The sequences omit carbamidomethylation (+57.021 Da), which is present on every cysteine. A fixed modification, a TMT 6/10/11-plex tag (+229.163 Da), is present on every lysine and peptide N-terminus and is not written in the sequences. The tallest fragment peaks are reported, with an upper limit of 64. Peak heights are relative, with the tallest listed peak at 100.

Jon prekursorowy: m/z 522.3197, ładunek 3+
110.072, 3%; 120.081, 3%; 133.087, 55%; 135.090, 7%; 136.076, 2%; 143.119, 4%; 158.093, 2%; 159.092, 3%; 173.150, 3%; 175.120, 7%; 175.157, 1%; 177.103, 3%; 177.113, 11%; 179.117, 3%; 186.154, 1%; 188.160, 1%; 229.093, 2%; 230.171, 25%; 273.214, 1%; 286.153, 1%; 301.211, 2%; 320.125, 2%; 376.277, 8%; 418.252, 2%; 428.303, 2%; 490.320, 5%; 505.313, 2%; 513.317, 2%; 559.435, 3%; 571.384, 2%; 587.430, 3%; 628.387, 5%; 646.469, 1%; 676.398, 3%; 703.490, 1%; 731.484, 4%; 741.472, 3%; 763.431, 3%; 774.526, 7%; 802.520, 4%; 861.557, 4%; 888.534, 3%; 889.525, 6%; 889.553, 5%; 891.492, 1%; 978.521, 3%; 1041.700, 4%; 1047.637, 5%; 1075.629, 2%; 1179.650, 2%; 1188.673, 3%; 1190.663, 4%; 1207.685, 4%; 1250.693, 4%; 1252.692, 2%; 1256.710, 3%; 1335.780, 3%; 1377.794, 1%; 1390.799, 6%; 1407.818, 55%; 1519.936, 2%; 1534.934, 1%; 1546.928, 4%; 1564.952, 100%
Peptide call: KSGASWNK
Probability correct: 90%
Formula: C62[13C]12H120N15[15N]3O18; Error: +2.0 ppm; Matched intensity: 44%; Organism: Cupriavidus necator; Stretches of unproven order: none
Fragment annotation: y1 376.28, y2 490.32, y3 676.40, y4 763.43, y6 891.49, y7 978.52, b1 587.43, b3 731.48, b4 802.52, b5 889.55, b6 1075.63, a1 559.44, a2 646.47, a3 703.49, a4 774.53, a5 861.56, a6 1047.64, prec 1564.95, immonium W 159.09, cleaved tag 230.17

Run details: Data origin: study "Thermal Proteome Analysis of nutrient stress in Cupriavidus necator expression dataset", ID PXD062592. Species: Cupriavidus necator H16. Proteins were subjected to digestion with trypsin. Spectra were acquired on Q Exactive. The software merged each recognised isotope cluster into one peak at charge 1.